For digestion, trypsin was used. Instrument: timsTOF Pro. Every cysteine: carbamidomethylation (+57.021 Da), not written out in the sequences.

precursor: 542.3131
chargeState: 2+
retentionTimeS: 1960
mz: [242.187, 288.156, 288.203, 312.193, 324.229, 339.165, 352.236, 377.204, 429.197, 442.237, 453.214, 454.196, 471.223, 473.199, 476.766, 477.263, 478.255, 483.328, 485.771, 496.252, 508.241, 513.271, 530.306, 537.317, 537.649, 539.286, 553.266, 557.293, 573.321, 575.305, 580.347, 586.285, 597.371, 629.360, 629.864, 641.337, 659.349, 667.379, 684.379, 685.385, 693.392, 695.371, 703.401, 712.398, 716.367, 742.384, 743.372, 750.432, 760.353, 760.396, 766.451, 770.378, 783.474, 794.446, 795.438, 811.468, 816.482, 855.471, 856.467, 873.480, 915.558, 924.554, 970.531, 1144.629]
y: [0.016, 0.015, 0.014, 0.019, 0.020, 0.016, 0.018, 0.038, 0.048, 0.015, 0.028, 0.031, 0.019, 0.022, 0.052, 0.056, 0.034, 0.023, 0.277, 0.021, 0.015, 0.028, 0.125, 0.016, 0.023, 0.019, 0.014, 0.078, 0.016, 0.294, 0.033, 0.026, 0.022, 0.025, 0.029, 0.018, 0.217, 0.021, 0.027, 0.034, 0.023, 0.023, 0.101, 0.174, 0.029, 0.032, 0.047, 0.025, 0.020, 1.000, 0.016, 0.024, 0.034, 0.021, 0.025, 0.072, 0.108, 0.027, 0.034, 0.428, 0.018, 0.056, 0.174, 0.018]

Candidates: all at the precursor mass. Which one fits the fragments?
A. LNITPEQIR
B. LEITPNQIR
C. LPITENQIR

Option C: LPITENQIR. Count the b and y ions that match: 3 for A, 4 for B and 8 for C.

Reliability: confident
Annotation: 288.203 = y2, 312.193 = internal PIT, 324.229 = b3, 473.199 = internal TENQ, 476.766 = y8-H2O 2+, 477.263 = y8-H2O 2+ isotope, 485.771 = y8 2+, 530.306 = y4, 641.337 = y5-H2O, 659.349 = y5, 742.384 = y6-H2O, 743.372 = y6-NH3, 760.396 = y6, 855.471 = y7-H2O, 873.480 = y7, 970.531 = y8
Apparently also in the isolation window: KLQLNDVIKPTTEK (3+, m/z 542.99): 242.187 = b2, 377.204 = y3, 478.255 = y4, 483.328 = b4, 575.305 = y5, 597.371 = b5, 703.401 = y6, 712.398 = b6, 811.468 = b7, 816.482 = y7, 915.558 = y8, 924.554 = b8, 1144.629 = y10